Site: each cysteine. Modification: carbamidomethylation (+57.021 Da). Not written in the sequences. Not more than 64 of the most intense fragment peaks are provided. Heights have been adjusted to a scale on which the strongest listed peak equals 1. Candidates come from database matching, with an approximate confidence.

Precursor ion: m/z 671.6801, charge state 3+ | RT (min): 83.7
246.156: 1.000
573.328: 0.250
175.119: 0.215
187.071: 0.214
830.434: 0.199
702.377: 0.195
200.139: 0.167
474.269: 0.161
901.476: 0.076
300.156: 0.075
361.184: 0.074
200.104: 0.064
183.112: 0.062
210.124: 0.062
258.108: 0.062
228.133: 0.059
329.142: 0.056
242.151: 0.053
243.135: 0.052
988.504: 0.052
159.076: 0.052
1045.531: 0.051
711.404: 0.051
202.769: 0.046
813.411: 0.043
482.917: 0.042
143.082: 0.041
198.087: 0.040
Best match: QVLEGIAAGEGSAQEVIDAR
Estimated confidence: 99%
Competing matches: n/a
Mods: none
Error: +0.5 ppm
Matched intensity: 93%
Bonds covered: 12 of 19
Annotated peaks: 175.119: y1, 246.156: y2, 361.184: y3, 474.269: y4, 573.328: y5, 702.377: y6, 830.434: y7, 901.476: y8, 988.504: y9, 1045.531: y10, 228.133: b2, 711.404: b7, 813.411: y7-NH3, 210.124: b2-H2O, 200.139: a2, 143.082: internal AA, 159.076: internal SA, 187.071: internal EG, 200.104: internal AQ, 242.151: internal GIA, 243.135: internal LE, 258.108: internal QE, 300.156: internal LEG

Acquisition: The sample was taken from Microbacterium sp. LEw-1055. Conditions of this sample: strain: Viu22. Digestion of the proteins employed trypsin. Analysis was carried out on Q Exactive HF.